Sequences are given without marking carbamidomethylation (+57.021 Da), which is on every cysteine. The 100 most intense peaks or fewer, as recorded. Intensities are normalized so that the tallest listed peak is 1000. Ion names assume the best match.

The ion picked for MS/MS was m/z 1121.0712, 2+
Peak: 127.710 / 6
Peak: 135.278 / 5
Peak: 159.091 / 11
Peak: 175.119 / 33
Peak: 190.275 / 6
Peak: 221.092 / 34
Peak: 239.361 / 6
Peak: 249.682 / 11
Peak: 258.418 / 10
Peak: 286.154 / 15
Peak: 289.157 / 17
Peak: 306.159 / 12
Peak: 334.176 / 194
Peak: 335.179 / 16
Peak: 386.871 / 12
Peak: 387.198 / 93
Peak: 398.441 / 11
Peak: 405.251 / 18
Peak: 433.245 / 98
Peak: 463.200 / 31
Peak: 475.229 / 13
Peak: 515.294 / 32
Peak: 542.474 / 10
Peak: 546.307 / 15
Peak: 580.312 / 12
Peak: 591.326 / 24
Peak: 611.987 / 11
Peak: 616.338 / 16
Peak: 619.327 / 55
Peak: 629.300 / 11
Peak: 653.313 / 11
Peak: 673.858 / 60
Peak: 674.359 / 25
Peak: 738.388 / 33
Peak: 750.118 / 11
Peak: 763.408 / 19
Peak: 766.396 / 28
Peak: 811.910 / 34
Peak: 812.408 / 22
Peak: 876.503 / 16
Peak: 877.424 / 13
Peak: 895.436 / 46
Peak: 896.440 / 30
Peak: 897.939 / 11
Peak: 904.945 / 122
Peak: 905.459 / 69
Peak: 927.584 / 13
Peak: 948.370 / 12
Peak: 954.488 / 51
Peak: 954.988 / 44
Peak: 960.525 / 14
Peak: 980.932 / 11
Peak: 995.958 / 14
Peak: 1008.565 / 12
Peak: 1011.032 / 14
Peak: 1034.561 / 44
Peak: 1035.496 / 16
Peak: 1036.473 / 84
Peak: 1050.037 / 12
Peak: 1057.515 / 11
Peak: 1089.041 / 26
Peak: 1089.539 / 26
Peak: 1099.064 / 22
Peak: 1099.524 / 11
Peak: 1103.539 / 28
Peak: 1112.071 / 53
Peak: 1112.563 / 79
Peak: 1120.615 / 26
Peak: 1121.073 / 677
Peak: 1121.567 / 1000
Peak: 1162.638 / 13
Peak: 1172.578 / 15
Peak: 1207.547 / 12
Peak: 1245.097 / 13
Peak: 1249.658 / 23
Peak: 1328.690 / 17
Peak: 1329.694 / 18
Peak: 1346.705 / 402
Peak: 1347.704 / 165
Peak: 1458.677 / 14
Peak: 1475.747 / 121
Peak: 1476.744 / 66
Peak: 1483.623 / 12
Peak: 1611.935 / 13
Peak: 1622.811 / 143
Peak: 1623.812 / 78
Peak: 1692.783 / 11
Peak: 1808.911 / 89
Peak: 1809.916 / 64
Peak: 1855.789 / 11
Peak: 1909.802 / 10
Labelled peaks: 175.119 is y1+; 387.198 is y3+; 515.294 is y4+; 616.338 is y5+; 763.408 is y6+; 876.503 is y7+; 1034.561 is y9+; 1162.638 is y10+; 1249.658 is y11+; 1346.705 is y12+; 673.858 is y12++; 1475.747 is y13+; 738.388 is y13++; 1622.811 is y14+; 811.910 is y14++; 1808.911 is y15+; 904.945 is y15++; 954.488 is y16++; 1011.032 is y17++; 221.092 is b2+; 334.176 is b3+; 433.245 is b4+; 619.327 is b5+; 766.396 is b6+; 895.436 is b7+; 960.525 is y8-NH3+; 1328.690 is y12-H2O+; 1329.694 is y12-NH3+; 877.424 is b7-H2O+; 405.251 is a4+; 591.326 is a5+; 1112.071 is parent-H2O++; 1121.073 is parent++; 286.154 is internal VW; 463.200 is internal WFE; 546.307 is internal LVWF; 159.091 is W immonium; 335.179 is b3+ 13C; 674.359 is y12++ 13C; 812.408 is y14++ 13C; 896.440 is b7+ 13C; 954.988 is y16++ 13C; 1112.563 is parent-H2O++ 13C; 1121.567 is parent++ 13C; 1347.704 is y12+ 13C; 1476.744 is y13+ 13C; 1623.812 is y14+ 13C; 1809.916 is y15+ 13C
Candidates, best first:
1. GYLVWFEPSQGTLFTKPDR, 99%
Elemental formula: C106H153N25O29
Calculated mass: 2240.1266 Da
Mass error: +0.6 ppm
Matched intensity: 86%
Backbone bonds with an ion: 15 of 18

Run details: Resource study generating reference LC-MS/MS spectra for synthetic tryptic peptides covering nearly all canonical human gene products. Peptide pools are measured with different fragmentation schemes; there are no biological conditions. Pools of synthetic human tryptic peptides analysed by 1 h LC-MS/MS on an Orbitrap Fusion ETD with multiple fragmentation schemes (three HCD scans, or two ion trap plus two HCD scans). The sample: run type: standard. Peptides were fragmented with HCD. Material: synthetic peptides.